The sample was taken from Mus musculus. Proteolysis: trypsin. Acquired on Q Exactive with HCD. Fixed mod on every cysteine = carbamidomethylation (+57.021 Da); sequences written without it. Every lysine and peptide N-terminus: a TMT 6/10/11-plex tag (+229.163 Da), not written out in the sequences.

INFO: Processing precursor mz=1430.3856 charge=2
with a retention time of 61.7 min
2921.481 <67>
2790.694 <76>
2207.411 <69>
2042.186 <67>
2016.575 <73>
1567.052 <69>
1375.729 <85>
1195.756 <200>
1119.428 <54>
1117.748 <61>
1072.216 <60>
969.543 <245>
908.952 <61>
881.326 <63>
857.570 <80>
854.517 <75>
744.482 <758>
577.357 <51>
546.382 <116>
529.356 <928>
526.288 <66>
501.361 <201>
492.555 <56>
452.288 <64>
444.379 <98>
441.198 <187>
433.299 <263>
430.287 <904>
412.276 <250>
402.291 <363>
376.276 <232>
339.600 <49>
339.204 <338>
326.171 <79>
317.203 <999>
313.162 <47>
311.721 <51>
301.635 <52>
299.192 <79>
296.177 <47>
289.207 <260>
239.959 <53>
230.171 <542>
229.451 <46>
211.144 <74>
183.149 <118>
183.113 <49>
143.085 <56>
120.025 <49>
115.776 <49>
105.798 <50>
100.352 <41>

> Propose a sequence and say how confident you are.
{"SLVPLDDLVGIISLPLQIPTLGK": "high, 99%"}

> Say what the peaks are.
376.276 = y1+ | 433.299 = y2+ | 546.382 = y3+ | 744.482 = y5+ | 857.570 = y6+ | 1195.756 = y9+ | 317.203 = b1+ | 430.287 = b2+ | 529.356 = b3+ | 854.517 = b6+ | 969.543 = b7+ | 412.276 = b2-H2O+ | 289.207 = a1+ | 402.291 = a2+ | 501.361 = a3+ | 183.149 = internal PL-CO | 211.144 = internal PL | 326.171 = internal PLD | 339.204 = internal PLQ | 441.198 = internal PLDD | 452.288 = internal LPLQ | 230.171 = cleaved tag